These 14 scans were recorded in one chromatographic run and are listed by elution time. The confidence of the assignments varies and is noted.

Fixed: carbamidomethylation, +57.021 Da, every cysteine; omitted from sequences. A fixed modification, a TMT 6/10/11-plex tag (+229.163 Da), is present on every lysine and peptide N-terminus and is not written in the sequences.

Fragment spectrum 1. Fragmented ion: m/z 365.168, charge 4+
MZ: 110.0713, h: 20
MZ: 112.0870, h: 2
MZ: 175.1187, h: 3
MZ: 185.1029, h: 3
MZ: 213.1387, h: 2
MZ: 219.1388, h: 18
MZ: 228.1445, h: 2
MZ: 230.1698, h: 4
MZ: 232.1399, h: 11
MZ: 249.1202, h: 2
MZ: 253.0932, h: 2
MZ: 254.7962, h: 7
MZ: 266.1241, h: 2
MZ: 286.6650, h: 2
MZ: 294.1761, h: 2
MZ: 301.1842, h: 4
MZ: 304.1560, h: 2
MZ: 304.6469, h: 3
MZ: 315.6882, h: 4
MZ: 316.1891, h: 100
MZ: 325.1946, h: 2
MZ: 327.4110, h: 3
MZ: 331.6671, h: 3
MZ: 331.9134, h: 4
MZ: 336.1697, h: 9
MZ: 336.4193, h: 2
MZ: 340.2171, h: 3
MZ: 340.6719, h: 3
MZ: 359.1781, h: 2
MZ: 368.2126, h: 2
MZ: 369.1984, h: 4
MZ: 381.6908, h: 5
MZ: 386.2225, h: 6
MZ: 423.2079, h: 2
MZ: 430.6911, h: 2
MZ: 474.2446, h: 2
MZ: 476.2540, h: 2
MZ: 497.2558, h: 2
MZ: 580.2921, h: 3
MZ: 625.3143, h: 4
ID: SS[Phospho]PDHQQHGR (moderate, 80%); S[Phospho]SPDHQQHGR (very weak, 20%)
From protein: Specifically androgen-regulated gene protein (LOC101883471, A0A8M2B998)
Peak annotations (first sequence): immonium H at 110.0713 | immonium R-NH3 at 112.0870 | y1 at 175.1187 | y3^2 at 185.1029 | cleaved tag at 230.1698 | y2 at 232.1399 | y6^3 at 254.7962 | y5-NH3^2 at 304.6469 | precursor-H3PO4^4 at 340.6719 | y3 at 369.1984 | y6^2 at 381.6908 | b2-H3PO4 at 386.2225 | y7-NH3^2 at 430.6911 | y4 at 497.2558 | y5 at 625.3143

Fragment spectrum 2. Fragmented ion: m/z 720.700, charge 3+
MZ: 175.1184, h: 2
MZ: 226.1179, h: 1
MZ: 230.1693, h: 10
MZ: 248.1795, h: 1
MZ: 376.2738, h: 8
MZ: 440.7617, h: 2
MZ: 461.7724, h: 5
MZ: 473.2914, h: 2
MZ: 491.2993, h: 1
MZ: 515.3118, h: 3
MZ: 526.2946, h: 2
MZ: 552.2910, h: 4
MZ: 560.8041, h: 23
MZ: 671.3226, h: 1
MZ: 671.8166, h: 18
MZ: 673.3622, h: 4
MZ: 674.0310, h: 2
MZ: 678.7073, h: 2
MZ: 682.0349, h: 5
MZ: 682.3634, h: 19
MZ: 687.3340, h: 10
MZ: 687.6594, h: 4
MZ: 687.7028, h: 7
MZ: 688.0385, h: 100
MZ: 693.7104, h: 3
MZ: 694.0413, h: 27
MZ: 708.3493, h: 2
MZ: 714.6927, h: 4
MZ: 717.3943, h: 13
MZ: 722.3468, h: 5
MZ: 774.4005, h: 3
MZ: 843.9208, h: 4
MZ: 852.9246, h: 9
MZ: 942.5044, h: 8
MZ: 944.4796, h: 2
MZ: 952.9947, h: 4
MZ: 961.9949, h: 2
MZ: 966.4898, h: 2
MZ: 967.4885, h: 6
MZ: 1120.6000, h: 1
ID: ERPPGRES[Phospho]PQPEDK (very strong, 99%)
Calculated mass: 2159.0778 Da | Explained intensity: 60% | From protein: Myocardial zonula adherens protein isoform X1 (myzap, A0A8N7TAE9)
Peak annotations: int(PQ) at 226.1179 | cleaved tag at 230.1693 | y1 at 376.2738 | b6^2 at 461.7724 | y2-H2O at 473.2914 | y2 at 491.2993 | b2 at 515.3118 | b7^2 at 526.2946 | b8-H3PO4^2 at 560.8041 | b10-H3PO4^2 at 673.3622 | precursor-H3PO4^3 at 688.0385 | precursor-H2O^3 at 714.6927 | y4 at 717.3943 | b10^2 at 722.3468 | y12-H3PO4^2 at 774.4005 | b13-H3PO4^2 at 843.9208 | y6 at 942.5044 | b8-H3PO4 at 1120.6000

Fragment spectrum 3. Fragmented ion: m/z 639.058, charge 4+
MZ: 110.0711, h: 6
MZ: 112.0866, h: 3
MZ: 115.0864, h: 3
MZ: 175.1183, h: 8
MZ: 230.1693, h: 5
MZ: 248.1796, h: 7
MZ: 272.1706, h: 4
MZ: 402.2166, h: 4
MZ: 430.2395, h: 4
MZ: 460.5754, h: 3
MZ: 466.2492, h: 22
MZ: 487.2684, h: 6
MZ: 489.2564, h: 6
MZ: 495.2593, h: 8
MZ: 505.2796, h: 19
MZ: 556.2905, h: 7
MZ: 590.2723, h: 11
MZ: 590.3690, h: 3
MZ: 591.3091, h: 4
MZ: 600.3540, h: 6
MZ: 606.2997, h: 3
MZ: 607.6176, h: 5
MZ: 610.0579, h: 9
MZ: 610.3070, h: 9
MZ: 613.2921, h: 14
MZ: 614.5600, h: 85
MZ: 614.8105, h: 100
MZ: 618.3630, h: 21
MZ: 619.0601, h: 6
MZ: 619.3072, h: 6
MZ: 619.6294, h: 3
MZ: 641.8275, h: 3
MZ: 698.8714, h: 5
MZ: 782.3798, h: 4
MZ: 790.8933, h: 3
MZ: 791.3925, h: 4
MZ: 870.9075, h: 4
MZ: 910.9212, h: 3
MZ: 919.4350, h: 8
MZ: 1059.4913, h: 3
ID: SSTLPCDS[Phospho]PSASRPSQRPASR (strong, 85%)
Calculated mass: 2552.2006 Da | Explained intensity: 71% | From protein: Protein Daple (ccdc88c, A0A2R8QCI3)
Peak annotations: immonium R-NH3 at 112.0866 | y1 at 175.1183 | cleaved tag at 230.1693 | y4 at 430.2395 | y13^3 at 466.2492 | b3-H2O at 487.2684 | b3 at 505.2796 | a4 at 590.3690 | b4-H2O at 600.3540 | precursor-H3PO4^4 at 614.5600 | precursor-H3PO4^4 13C at 614.8105 | b4 at 618.3630 | y12-NH3^2 at 641.8275 | y13^2 at 698.8714 | y15-H3PO4^2 at 790.8933 | y15-H3PO4^2 13C at 791.3925 | y16-H3PO4^2 at 870.9075 | y17-H3PO4^2 at 919.4350 | b8-H3PO4 at 1059.4913

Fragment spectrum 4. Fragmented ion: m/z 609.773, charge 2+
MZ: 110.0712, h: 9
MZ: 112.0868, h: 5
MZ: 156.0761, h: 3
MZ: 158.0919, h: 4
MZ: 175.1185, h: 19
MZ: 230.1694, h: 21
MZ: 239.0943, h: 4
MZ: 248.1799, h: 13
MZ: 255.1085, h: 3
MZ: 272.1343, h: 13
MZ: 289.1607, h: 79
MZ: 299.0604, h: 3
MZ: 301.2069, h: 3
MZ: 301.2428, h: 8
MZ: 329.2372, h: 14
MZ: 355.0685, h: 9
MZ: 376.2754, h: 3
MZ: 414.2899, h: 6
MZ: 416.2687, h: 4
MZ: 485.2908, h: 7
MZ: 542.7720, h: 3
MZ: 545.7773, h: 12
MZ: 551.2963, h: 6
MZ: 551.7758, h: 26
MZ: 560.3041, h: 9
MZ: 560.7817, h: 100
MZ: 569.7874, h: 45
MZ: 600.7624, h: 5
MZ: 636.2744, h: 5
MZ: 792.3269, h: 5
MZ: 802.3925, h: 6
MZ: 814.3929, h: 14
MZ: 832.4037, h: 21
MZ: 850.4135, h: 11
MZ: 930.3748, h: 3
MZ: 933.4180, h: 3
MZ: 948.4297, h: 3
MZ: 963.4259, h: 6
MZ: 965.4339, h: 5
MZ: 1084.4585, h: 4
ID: VSS[Phospho]MTDNR (strong, 95%)
Calculated mass: 1217.5314 Da | Explained intensity: 60% | From protein: Eukaryotic translation initiation factor 4 gamma 1a isoform X1 (eif4g1a, A0A8M3B020)
Peak annotations: immonium R-NH3 at 112.0868 | y1-NH3 at 158.0919 | y1 at 175.1185 | cleaved tag at 230.1694 | y2-NH3 at 272.1343 | y2 at 289.1607 | a1 at 301.2428 | b1 at 329.2372 | b2 at 416.2687 | b3-H3PO4 at 485.2908 | precursor-H3PO4^2 at 560.7817 | precursor-H2O^2 at 600.7624 | y5 at 636.2744 | y7-H3PO4 at 792.3269 | b6-H3PO4 at 832.4037 | b6 at 930.3748

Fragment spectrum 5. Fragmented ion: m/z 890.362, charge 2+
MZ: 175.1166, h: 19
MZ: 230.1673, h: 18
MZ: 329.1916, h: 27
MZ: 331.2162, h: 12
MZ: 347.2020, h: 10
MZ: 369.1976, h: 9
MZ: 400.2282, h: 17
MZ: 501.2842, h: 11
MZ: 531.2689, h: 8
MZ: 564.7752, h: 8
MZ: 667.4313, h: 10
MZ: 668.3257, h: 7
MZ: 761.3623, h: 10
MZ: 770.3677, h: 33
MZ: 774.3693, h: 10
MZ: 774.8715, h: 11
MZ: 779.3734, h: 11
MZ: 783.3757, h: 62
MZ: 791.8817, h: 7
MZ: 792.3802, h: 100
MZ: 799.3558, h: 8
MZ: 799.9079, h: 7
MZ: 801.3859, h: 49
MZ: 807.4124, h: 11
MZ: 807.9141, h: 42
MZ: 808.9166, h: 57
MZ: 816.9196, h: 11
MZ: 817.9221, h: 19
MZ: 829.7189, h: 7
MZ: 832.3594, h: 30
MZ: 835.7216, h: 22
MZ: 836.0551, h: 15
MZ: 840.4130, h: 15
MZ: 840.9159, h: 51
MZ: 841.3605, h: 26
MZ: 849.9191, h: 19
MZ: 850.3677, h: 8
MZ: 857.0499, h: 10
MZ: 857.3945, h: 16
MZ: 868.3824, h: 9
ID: TTS[Phospho]QSS[Phospho]MHMAPGR (weak, 40%); TT[Phospho]SQSS[Phospho]MHMAPGR (very weak, 25%); TTSQS[Phospho]S[Phospho]MHMAPGR (very weak, 10%); TTS[Phospho]QS[Phospho]SMHMAPGR (very weak, 10%)
From protein: Protein transport protein sec16 (sec16a, A0A8M3B225)
Peak annotations (first sequence): y1 at 175.1166 | cleaved tag at 230.1673 | y3 at 329.1916 | b1 at 331.2162 | y4 at 400.2282 | b3-H3PO4 at 501.2842 | y5 at 531.2689 | y6 at 668.3257 | precursor-H3PO4^2 at 841.3605 | y8-H3PO4 at 868.3824

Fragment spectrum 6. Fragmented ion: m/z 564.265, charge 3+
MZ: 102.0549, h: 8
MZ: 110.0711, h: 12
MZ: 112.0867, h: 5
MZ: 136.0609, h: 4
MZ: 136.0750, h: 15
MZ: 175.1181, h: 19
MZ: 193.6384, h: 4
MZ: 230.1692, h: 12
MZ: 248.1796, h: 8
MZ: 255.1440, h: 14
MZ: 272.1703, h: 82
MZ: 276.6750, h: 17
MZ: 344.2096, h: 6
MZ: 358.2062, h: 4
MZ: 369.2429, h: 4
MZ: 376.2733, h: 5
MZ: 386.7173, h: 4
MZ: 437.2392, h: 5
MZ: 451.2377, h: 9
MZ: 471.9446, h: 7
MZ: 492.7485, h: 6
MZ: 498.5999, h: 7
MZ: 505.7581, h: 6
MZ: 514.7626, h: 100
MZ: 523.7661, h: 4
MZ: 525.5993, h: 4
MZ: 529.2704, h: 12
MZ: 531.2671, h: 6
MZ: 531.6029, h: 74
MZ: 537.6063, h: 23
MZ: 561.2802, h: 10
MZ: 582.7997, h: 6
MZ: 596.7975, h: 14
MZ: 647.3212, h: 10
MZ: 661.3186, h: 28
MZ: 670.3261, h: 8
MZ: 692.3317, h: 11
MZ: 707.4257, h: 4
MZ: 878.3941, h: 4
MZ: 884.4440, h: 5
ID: RPS[Phospho]YGEYGAEPR (very strong, 99%)
Calculated mass: 1689.7715 Da | Explained intensity: 59% | From protein: RNA binding motif protein 4.2 (rbm4.2, Q803F7)
Peak annotations: immonium E at 102.0549 | immonium R-NH3 at 112.0867 | immonium Y at 136.0750 | y1 at 175.1181 | b1^2 at 193.6384 | cleaved tag at 230.1692 | y2-NH3 at 255.1440 | y2 at 272.1703 | b3-H3PO4^2 at 276.6750 | b4-H3PO4^2 at 358.2062 | b5-H3PO4^2 at 386.7173 | b6-H3PO4^2 at 451.2377 | y5 at 529.2704 | precursor-H3PO4^3 at 531.6029 | b8-H3PO4^2 at 561.2802 | b9-H3PO4^2 at 596.7975 | b10-H3PO4^2 at 661.3186 | y6 at 692.3317 | y8 at 878.3941

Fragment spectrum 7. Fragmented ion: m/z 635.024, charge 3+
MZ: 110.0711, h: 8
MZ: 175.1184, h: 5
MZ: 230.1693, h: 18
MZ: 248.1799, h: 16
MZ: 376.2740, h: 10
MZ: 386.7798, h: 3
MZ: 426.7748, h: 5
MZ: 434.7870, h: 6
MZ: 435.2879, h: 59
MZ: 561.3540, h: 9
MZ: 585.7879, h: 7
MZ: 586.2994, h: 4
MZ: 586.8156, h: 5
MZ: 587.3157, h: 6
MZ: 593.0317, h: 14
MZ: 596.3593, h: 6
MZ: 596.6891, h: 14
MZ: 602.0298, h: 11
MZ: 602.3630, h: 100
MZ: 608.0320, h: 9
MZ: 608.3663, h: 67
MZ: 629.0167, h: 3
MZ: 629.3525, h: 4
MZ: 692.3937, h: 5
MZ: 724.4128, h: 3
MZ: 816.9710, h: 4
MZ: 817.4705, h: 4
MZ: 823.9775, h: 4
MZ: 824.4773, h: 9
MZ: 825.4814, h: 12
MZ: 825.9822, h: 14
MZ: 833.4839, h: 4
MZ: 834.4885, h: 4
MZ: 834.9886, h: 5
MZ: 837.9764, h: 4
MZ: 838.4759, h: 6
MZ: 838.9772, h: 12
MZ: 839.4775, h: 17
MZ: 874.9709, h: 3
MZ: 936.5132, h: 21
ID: GRKS[Phospho]PFMGQK (very strong, 99%)
Calculated mass: 1902.0519 Da | Explained intensity: 44% | From protein: RNA-binding motif protein 39b (rbm39b, Q58ER0)
Peak annotations: cleaved tag at 230.1693 | y1 at 376.2740 | b4-H3PO4^2 at 435.2879 | y3 at 561.3540 | precursor-H3PO4^3 at 602.3630 | precursor-H2O^3 at 629.0167 | precursor-NH3^3 at 629.3525 | y4 at 692.3937 | y6 at 936.5132

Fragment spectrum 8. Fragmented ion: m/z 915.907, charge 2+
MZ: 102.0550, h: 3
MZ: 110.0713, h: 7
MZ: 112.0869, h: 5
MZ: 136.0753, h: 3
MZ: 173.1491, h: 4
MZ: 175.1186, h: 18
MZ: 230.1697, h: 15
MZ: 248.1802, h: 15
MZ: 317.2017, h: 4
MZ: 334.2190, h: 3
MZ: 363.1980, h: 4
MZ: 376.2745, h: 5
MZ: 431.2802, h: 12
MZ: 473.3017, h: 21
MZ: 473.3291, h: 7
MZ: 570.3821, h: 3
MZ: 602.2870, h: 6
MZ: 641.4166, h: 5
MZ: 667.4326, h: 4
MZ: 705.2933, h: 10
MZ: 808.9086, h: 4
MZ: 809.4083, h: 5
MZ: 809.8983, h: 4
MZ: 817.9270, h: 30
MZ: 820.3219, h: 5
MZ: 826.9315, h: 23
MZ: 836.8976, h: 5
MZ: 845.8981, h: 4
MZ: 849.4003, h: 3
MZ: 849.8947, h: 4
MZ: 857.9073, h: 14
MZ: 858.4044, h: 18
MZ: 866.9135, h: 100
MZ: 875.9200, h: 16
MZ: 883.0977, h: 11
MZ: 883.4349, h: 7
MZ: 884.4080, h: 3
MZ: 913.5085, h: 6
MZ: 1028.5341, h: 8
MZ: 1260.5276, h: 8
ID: SRPPYT[Phospho]DY[Phospho]VSTR (strong, 95%)
Calculated mass: 1829.7953 Da | Explained intensity: 48% | From protein: Serine/threonine-protein kinase MAK isoform X1 (mak, A0AC58IPI2)
Peak annotations: immonium R-NH3 at 112.0869 | immonium Y at 136.0753 | y1 at 175.1186 | cleaved tag at 230.1697 | b1 at 317.2017 | y3 at 363.1980 | b2 at 473.3017 | y5 at 705.2933 | y6 at 820.3219 | precursor-H3PO4^2 at 866.9135 | b6-H3PO4 at 913.5085 | b7-H3PO4 at 1028.5341 | y10-H3PO4 at 1260.5276

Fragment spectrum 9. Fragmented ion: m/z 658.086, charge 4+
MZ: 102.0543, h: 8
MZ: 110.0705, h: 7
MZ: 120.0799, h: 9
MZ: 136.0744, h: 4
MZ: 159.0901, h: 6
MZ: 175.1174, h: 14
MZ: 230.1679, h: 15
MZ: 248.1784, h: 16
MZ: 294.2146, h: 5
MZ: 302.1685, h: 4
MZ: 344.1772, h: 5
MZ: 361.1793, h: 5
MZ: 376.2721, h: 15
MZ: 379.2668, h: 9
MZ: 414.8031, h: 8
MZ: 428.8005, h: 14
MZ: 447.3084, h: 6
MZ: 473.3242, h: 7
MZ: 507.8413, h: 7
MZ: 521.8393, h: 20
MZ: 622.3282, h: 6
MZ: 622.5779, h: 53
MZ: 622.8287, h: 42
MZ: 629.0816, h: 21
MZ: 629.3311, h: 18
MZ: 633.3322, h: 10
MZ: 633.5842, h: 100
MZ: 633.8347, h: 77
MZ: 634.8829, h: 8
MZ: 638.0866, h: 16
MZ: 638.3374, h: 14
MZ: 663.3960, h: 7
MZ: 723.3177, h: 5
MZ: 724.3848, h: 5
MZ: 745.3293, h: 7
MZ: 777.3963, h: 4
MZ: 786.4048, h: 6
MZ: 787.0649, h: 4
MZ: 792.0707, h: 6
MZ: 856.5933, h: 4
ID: KLGVWPEGFQEDRTS[Phospho]GER (moderate, 70%); KLGVWPEGFQEDRT[Phospho]SGER (very weak, 30%)
From protein: Probable RNA-binding protein EIF1AD (eif1ad, Q7SY07)
Peak annotations (first sequence): immonium E at 102.0543 | immonium F at 120.0799 | immonium W at 159.0901 | y1 at 175.1174 | cleaved tag at 230.1679 | b1^2 at 294.2146 | y6-H3PO4^2 at 344.1772 | y3 at 361.1793 | b3^2 at 379.2668 | b4^2 at 428.8005 | b5^2 at 521.8393 | precursor-H3PO4^4 at 633.5842 | precursor-H3PO4^4 13C at 633.8347 | b7^2 at 634.8829 | b8^2 at 663.3960 | y13-H3PO4^2 at 745.3293 | b4 at 856.5933

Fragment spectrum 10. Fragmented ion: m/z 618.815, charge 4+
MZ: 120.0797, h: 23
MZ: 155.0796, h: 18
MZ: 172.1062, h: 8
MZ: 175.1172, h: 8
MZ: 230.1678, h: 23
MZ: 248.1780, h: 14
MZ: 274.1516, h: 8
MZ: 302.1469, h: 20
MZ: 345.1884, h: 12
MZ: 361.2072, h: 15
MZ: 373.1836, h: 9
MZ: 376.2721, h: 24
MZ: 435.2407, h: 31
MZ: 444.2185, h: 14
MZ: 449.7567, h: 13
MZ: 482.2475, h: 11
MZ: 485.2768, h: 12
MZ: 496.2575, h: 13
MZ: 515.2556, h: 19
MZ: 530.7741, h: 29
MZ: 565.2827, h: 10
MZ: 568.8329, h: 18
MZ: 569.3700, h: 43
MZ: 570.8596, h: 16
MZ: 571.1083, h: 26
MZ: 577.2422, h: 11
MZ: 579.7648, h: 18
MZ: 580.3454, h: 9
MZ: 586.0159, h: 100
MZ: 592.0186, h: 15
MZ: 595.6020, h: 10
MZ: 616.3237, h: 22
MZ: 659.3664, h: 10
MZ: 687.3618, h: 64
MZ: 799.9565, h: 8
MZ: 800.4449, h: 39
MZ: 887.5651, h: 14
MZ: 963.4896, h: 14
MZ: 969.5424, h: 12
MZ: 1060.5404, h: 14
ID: MPSAALPGFAAAPPSTIS[Phospho]PHSR (strong, 85%)
Calculated mass: 2471.2235 Da | Explained intensity: 47% | From protein: Interferon regulatory factor 2-binding protein 2-B (irf2bp2b, Q7T2G1)
Peak annotations: immonium F at 120.0797 | y1 at 175.1172 | cleaved tag at 230.1678 | int(PGF) at 302.1469 | b1 at 361.2072 | int(PGFA) at 373.1836 | int(PGFAA) at 444.2185 | y9-H3PO4^2 at 482.2475 | y4 at 496.2575 | int(PGFAAA) at 515.2556 | y10-H3PO4^2 at 530.7741 | y5-H3PO4 at 565.2827 | y10^2 at 579.7648 | b4 at 616.3237 | a5 at 659.3664 | b5 at 687.3618 | b6 at 800.4449 | y9-H3PO4 at 963.4896 | y10-H3PO4 at 1060.5404

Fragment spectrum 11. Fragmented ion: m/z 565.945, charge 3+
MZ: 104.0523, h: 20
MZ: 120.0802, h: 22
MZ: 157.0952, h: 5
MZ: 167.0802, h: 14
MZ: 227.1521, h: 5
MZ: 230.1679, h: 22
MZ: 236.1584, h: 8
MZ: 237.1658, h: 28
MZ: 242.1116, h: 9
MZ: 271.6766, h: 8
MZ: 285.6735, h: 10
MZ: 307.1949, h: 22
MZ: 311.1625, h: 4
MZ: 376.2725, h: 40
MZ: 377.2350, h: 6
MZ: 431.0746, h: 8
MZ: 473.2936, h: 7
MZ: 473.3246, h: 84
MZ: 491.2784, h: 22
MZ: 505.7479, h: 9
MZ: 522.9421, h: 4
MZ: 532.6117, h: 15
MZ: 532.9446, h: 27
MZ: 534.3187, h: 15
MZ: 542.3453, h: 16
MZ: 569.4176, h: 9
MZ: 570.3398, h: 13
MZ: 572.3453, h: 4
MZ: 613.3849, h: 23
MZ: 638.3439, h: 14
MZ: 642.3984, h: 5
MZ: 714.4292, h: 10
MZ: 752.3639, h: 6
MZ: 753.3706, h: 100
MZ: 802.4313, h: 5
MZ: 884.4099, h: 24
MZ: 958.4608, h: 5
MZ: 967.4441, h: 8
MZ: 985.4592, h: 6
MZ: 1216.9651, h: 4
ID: FNFDMTAS[Phospho]PK (very strong, 99%)
Calculated mass: 1694.8145 Da | Explained intensity: 71% | From protein: Protein kinase C-binding protein 1,-like (prkcbp1l, F1QYK7)
Peak annotations: immonium M at 104.0523 | immonium F at 120.0802 | cleaved tag at 230.1679 | y2^2 at 237.1658 | y3-H3PO4^2 at 271.6766 | y4-H3PO4^2 at 307.1949 | y1 at 376.2725 | b1 at 377.2350 | y2 at 473.3246 | b2 at 491.2784 | y3-H3PO4 at 542.3453 | y4-H3PO4 at 613.3849 | b3 at 638.3439 | y5-H3PO4 at 714.4292 | b4 at 753.3706 | b5 at 884.4099 | b6-H2O at 967.4441 | b6 at 985.4592

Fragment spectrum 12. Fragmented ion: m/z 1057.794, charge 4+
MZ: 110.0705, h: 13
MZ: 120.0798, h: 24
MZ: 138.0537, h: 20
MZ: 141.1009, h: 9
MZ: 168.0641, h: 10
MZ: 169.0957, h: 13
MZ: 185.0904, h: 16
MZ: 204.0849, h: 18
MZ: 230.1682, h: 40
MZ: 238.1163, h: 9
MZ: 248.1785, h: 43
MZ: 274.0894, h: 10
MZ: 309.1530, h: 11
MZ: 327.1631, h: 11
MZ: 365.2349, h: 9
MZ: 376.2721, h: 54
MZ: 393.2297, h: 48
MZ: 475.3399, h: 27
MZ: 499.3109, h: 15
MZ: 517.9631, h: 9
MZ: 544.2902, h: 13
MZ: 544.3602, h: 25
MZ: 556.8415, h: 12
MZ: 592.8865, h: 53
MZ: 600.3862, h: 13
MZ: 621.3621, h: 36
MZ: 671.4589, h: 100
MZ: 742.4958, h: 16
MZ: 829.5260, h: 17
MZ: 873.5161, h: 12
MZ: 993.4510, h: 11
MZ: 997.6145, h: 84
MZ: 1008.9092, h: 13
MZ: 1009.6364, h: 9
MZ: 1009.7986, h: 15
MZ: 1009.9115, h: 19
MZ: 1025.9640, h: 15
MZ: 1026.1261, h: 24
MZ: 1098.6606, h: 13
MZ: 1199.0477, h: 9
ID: YPPPAKEPS[Phospho]LNTDDAM[Oxidation]DILSGDFTTPASAPVVK (weak, 50%); YPPPAKEPSLNT[Phospho]DDAM[Oxidation]DILSGDFTTPASAPVVK (very weak, 20%); YPPPAKEPSLNTDDAM[Oxidation]DILS[Phospho]GDFTTPASAPVVK (very weak, 10%)
From protein: Calpastatin (cast, A0A8M3ALB2)
Peak annotations (first sequence): immonium F at 120.0798 | int(PA-CO) at 141.1009 | int(PA) at 169.0957 | cleaved tag at 230.1682 | int(PASA) at 327.1631 | a1 at 365.2349 | y1 at 376.2721 | b1 at 393.2297 | y2 at 475.3399 | y8^2 at 499.3109 | b6^2 at 556.8415 | b7^2 at 621.3621 | y4 at 671.4589 | y5 at 742.4958 | y6 at 829.5260 | y8 at 997.6145 | y9 at 1098.6606 | b17^2 at 1199.0477

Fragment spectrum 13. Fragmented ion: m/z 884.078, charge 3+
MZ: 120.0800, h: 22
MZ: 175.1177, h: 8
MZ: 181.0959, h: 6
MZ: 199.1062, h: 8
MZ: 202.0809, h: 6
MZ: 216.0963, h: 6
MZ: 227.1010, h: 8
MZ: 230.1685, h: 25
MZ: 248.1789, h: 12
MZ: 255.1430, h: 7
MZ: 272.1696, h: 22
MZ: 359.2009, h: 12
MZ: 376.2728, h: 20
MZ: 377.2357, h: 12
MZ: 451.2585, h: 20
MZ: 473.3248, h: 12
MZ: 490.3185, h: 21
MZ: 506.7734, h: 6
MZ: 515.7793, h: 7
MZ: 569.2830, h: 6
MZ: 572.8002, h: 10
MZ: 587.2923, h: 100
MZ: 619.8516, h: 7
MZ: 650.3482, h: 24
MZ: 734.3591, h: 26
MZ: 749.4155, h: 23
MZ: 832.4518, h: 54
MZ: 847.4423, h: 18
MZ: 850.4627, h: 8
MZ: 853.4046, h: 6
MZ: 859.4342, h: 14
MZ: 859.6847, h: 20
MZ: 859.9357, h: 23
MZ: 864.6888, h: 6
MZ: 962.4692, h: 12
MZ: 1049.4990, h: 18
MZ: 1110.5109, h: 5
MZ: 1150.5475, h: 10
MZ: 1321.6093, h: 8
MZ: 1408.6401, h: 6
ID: FICVTPT[Phospho]NSGNTSDLFPMSPR (weak, 60%); FICVT[Phospho]PTNSGNTSDLFPMSPR (weak, 40%)
From protein: Signal transducer and activator of transcription (stat3, A0A8M2BAX1)
Peak annotations (first sequence): immonium F at 120.0800 | y1 at 175.1177 | int(TP-H2O) at 181.0959 | int(TP) at 199.1062 | int(NS) at 202.0809 | int(NT) at 216.0963 | cleaved tag at 230.1685 | y2-NH3 at 255.1430 | y2 at 272.1696 | y3 at 359.2009 | b1 at 377.2357 | b2 at 490.3185 | y5-H2O at 569.2830 | y5 at 587.2923 | b3 at 650.3482 | y6 at 734.3591 | b4 at 749.4155 | b5-H2O at 832.4518 | y7 at 847.4423 | b5 at 850.4627 | y8 at 962.4692 | y9 at 1049.4990 | b7-H2O at 1110.5109 | y10 at 1150.5475 | y12 at 1321.6093 | y13 at 1408.6401

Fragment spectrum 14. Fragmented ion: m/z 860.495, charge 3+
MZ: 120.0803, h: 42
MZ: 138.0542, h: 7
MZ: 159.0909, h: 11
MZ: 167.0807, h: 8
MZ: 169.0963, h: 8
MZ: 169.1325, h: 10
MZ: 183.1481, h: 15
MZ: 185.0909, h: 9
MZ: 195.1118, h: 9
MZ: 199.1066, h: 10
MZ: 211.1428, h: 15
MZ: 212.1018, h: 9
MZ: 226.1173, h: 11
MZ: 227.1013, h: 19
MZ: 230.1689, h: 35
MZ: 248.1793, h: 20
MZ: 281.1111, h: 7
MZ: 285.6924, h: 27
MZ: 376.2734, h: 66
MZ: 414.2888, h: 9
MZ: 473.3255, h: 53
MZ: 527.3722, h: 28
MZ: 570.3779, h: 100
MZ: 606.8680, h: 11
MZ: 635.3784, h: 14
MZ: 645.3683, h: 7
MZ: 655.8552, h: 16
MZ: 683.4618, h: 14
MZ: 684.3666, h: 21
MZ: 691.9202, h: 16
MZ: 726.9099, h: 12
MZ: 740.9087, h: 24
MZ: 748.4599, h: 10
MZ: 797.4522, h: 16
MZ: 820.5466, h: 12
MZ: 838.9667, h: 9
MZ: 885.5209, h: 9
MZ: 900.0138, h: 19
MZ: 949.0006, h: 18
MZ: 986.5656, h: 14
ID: KNSES[Phospho]LLGLLTSDIPPK (moderate, 75%); KNS[Phospho]ESLLGLLTSDIPPK (very weak, 25%)
From protein: E3 SUMO-protein ligase RanBP2 isoform X1 (ranbp2, A0AC58GFB4)
Peak annotations (first sequence): int(IP-CO) at 183.1481 | int(PP) at 195.1118 | int(IP) at 211.1428 | cleaved tag at 230.1689 | y3^2 at 285.6924 | y1 at 376.2734 | y2 at 473.3255 | y3 at 570.3779 | y9^2 at 606.8680 | y10^2 at 635.3784 | b7^2 at 655.8552 | y4 at 683.4618 | b8^2 at 684.3666 | y11^2 at 691.9202 | b9^2 at 740.9087 | y12^2 at 748.4599 | b10^2 at 797.4522 | b11-H2O^2 at 838.9667 | y6 at 885.5209 | b13-H3PO4^2 at 900.0138 | b13^2 at 949.0006 | y7 at 986.5656

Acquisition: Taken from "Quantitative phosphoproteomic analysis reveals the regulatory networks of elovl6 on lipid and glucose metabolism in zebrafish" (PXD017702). The sample is from Danio rerio. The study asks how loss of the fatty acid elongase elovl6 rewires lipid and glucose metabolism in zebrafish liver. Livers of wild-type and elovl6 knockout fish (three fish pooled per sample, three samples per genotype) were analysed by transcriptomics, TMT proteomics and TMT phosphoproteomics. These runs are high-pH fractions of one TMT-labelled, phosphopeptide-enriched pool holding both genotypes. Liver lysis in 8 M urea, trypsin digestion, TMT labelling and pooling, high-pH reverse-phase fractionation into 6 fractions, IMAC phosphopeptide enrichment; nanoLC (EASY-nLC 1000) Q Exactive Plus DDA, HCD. The sample: material: liver; extract: IMAC phosphopeptide enrichment; tmt mix: wild type and elovl6 knockout livers. enzyme=trypsin. MS instrument: Q Exactive Plus | fragmentation: HCD.